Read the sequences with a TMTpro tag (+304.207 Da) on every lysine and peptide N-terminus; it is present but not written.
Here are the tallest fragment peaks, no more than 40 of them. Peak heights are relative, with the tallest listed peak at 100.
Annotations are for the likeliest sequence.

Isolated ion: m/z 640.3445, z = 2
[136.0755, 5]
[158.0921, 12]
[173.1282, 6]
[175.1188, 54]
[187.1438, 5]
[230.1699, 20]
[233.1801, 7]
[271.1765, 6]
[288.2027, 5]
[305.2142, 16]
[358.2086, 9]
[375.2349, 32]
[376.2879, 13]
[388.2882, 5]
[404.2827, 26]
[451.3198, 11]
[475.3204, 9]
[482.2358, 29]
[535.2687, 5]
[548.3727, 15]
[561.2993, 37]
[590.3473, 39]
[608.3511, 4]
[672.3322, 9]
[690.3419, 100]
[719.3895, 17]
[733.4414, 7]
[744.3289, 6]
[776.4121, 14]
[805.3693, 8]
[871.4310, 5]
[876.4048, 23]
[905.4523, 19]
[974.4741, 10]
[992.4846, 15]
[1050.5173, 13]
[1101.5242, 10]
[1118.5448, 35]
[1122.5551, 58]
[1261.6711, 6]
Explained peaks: y1 +R 175.1188, y2 +L 288.2027, y3 +S 375.2349, y5 +GE 561.2993, y6 +E 690.3419, y7 +D 805.3693, y8 +A 876.4048, b1 +V 404.2827, b2 +A 475.3204, b3 +D 590.3473, b4 +E 719.3895, b5 +G 776.4121, b6 +E 905.4523, b7 +S 992.4846, y1-NH3 158.0921, y2-NH3 271.1765, y3-NH3 358.2086, y6-H2O 672.3322, b7-H2O 974.4741, a1 376.2879, cleaved tag 305.2142
Best candidate: VADEGESLR
Probability: 99%
Molecular formula: C47[13C]7H91N13[15N]2O20
Precursor mass error: +0.3 ppm
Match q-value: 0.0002
Source protein: Eukaryotic translation initiation factor 4 gamma 3 (Eif4g3, Q80XI3)
Residues: 446-454
Measured neutral mass: 1278.674 Da
Order taken from the database: none

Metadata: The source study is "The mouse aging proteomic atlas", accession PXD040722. The sample was obtained from Mus musculus. Experimental condition: strain: C57BL/6J; genotype: wild type; mixed in run: ages 6, 15, 24 and 30 months. Proteolysis was carried out with trypsin. Instrument = Orbitrap Fusion Lumos.